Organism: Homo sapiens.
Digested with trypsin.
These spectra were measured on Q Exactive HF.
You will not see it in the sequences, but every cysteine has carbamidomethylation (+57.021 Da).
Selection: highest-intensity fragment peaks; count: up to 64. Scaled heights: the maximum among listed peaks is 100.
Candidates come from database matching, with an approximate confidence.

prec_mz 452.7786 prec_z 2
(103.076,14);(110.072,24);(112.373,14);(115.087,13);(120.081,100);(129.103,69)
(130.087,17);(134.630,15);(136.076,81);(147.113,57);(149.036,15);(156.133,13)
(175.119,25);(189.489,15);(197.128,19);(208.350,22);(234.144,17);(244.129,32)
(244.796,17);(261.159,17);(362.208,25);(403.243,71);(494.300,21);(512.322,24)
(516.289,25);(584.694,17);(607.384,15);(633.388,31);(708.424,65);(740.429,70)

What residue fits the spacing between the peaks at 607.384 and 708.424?
The residue mass of threonine (T) is 101.048, which matches the gap of 101.040.

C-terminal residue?
Residue: lysine (K).

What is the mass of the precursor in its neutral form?
903.543 Da = 2 × (m/z − 1.00728).

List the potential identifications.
{"VPTIFLSK": 0.99}

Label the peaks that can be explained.
ion	m/z
imm. F	120.08
y1-H2O	129.10
y1-NH3	130.09
y1	147.11
b2	197.13
y2	234.14
internal-IF	261.16
internal-TIF	362.21
y7^2	403.24
y4	494.30
y5	607.38
y6	708.42
b7-H2O	740.43

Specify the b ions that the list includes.
b2.

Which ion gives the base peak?
m/z 120.081 is assigned as imm. F, that is, the immonium ion of phenylalanine.